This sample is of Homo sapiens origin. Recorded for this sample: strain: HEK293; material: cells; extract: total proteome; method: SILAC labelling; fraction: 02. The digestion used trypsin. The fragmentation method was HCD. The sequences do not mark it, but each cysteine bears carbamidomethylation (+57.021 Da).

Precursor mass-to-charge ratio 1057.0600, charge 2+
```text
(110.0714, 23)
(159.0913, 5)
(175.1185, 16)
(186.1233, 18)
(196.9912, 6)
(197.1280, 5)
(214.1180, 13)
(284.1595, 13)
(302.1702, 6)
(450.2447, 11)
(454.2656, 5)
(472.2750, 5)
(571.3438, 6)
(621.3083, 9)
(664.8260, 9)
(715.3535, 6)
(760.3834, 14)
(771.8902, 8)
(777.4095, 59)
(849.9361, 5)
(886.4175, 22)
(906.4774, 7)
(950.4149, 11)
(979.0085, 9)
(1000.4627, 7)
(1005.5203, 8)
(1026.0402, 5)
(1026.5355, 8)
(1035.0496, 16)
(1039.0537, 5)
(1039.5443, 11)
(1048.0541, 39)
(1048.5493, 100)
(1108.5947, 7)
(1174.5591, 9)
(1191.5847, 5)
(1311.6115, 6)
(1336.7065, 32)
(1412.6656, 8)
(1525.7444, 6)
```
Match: STLLGVLTHGELDNGRGFAR
Estimated confidence: confident, 99%
Runners-up: none
Modified residues: none; Monoisotopic mass: 2112.1076 Da; Precursor mass error: -1.0 ppm; Intensity explained: 73%; Taxon: Homo sapiens; Observed mass: 2112.105 Da; Stretches of unproven order: S1-L3, G10-E11, L12-D13, N14-R16, G17-A19
Annotated peaks:
175.12: y1
450.24: y4
777.41: y7
1005.52: y9
1191.58: y11
664.83: y12^2
715.35: y13^2
771.89: y14^2
849.94: y16^2
906.48: y17^2
302.17: b3
472.28: b5
571.34: b6
1108.59: b11
1336.71: b13
760.38: y7-NH3
1174.56: y11-NH3
1311.61: y12-NH3
1412.67: y13-NH3
1525.74: y14-NH3
284.16: b3-H2O
454.27: b5-H2O
1048.05: precursor-H2O^2
1048.55: precursor-NH3^2
110.07: immonium H